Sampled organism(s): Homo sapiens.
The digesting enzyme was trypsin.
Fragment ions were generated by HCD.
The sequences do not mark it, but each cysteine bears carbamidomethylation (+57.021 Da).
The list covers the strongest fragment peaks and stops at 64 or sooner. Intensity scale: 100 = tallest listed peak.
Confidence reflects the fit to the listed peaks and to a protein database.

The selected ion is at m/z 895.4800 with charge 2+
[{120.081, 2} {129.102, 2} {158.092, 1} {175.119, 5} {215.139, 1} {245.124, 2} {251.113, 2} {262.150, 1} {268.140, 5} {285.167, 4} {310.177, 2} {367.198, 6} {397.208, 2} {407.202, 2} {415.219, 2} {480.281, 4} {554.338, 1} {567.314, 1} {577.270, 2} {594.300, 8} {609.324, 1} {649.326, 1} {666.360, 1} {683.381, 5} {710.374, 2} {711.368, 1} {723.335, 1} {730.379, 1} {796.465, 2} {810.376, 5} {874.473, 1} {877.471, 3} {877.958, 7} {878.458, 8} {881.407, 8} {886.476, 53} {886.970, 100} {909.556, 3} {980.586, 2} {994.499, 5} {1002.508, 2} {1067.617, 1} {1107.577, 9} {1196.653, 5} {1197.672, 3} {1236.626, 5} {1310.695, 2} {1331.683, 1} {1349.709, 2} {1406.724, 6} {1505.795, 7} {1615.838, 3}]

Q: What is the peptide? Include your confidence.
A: QRVGLELIASENFASR - confident, 99%

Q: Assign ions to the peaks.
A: F immonium 120.081, y1-NH3 158.092, y1 175.119, y2-NH3 245.124, y2 262.150, b2-NH3 268.140, b2 285.167, b5 554.338, y5-NH3 577.270, y5 594.300, b6-NH3 666.360, b6 683.381, y6 723.335, b7 796.465, y7 810.376, y8 881.407, p-H2O(2+) 886.476, p-NH3(2+) 886.970, b8 909.556, b9 980.586, y9 994.499, b10 1067.617, y10 1107.577, b11 1196.653, y11 1236.626, b12 1310.695, y12-H2O 1331.683, y12 1349.709, y13 1406.724, y14 1505.795, b15 1615.838

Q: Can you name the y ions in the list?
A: y1, y2, y5, y6, y7, y8, y9, y10, y11, y12, y13 and y14.

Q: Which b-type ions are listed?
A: b2, b5, b6, b7, b8, b9, b10, b11, b12 and b15.

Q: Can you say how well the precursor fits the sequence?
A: m/z calculated: 895.4814. Resulting error: -1.6 ppm.